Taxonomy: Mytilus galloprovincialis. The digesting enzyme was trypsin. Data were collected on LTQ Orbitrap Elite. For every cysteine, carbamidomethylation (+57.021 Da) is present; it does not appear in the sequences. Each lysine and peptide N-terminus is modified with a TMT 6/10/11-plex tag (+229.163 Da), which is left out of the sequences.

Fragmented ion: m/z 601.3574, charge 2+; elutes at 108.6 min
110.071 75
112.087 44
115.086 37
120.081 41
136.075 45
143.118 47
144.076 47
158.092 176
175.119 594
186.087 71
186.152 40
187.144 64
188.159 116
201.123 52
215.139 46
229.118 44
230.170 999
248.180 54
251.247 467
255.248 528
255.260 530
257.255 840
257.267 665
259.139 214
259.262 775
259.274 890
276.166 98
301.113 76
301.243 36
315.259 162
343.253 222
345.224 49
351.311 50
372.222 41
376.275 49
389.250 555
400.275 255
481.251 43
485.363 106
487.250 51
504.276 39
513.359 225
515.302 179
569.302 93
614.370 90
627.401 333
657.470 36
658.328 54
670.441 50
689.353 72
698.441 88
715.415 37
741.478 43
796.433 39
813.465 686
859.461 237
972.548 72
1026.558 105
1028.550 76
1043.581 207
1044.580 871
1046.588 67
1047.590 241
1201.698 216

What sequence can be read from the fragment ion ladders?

Precursor m/z 601.3574 at 2+ works out to 1200.700 Da neutral mass.

y ladder as read from the C-terminus, with water plus a proton (19.018) as the base:
y1 175.119: +156.101 = R
y2 276.166: +101.047 = T
y3 389.250: +113.084 = L/I
y4 504.276: +115.026 = D
y6 689.353: +185.077 = a gap, perhaps A + N, or G + Q
y8 859.461: +170.108 = a gap, perhaps A + V, or G + L/I
The last y ion falls 342.25 short of MH+, which corresponds to L/I with the terminal +229.16

b ladder as read from the N-terminus, with a proton (1.007) as the base:
b1 343.253: +342.246 = L/I with the terminal +229.16
b2 400.275: +57.022 = G
b3 513.359: +113.084 = L/I
b4 627.401: +114.042 = N
b5 698.441: +71.040 = A
b6 813.465: +115.024 = D
Gap from the last b ion to MH+ - H2O: 370.23 = an unread stretch

LGLNADLTR matches; calculated mass 1200.703 Da. The ladders do not distinguish L from I.

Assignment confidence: very high
Peak assignments: Imm-R-NH3 = 112.09, y1-NH3 = 158.09, y1 = 175.12, whole tag = 230.17, y2-NH3 = 259.14, y2 = 276.17, NAD internal = 301.11, a1 = 315.26, b1 = 343.25, y3-NH3 = 372.22, y3 = 389.25, b2 = 400.28, a3 = 485.36, y4-NH3 = 487.25, y4 = 504.28, b3 = 513.36, b4 = 627.40, a5 = 670.44, y6 = 689.35, b5 = 698.44, b6-NH3 = 796.43, b6 = 813.47, y8 = 859.46